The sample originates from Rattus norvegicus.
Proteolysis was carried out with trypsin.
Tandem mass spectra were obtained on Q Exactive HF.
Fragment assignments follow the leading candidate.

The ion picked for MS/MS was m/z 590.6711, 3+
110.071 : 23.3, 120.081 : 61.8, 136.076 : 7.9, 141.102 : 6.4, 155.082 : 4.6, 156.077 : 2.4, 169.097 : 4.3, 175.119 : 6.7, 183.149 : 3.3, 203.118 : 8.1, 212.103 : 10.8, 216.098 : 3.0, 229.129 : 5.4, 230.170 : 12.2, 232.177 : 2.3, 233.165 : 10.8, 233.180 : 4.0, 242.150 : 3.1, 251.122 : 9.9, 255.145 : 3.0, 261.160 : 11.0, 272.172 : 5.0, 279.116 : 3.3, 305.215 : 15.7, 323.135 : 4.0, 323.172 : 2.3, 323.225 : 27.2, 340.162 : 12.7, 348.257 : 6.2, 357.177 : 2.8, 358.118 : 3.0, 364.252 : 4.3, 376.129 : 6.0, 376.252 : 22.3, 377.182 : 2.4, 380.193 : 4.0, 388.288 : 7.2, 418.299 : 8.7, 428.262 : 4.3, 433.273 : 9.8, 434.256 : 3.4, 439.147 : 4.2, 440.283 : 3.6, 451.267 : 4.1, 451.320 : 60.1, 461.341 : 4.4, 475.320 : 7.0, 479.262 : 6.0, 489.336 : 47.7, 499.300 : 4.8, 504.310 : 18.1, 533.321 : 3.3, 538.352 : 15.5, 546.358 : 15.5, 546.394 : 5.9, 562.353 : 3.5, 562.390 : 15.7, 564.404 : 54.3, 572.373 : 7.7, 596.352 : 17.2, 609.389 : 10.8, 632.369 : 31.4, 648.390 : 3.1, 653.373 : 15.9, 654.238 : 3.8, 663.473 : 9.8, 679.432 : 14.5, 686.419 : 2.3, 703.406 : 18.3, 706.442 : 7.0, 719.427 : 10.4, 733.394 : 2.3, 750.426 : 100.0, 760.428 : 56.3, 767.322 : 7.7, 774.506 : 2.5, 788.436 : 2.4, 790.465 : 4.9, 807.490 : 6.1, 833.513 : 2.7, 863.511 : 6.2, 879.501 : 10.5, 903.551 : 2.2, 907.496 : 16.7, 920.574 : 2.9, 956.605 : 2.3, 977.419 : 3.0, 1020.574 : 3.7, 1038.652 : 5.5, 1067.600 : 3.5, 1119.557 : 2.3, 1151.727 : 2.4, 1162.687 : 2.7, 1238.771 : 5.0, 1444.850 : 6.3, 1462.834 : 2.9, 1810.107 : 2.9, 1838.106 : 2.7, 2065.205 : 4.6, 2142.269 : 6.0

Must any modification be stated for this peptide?
Yes. The peptide carries the following: a TMTpro tag on the N-terminus.

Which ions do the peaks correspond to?
y1+ +R at 175.119; y2+ +P at 272.172; y4+ +GV at 428.262; y5+ +A at 499.300; y6+ +P at 596.352; y7+ +G at 653.373; y8+ +P at 750.426; y9+ +L at 863.511; y11+ +GF at 1067.600; b2+ +[TMTpro]-GA at 433.273; b3+ +A at 504.310; b4+ +Q at 632.369; b5+ +A at 703.406; b6+ +G at 760.428; b7+ +F at 907.496; b8+ +L at 1020.574; y2-NH3+ at 255.145; y8-NH3+ at 733.394; a7+ at 879.501; internal-PGPA at 323.172; internal-PGPAG at 380.193; internal-PGPAGV at 479.262; imm. F at 120.081; intact tag at 305.215

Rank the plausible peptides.
[TMTpro]-GAAQAGFLPGPAGVPR (prob. 98%)

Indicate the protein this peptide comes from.
Exocyst complex component 8 (Exoc8, O54924), residues 124 to 139.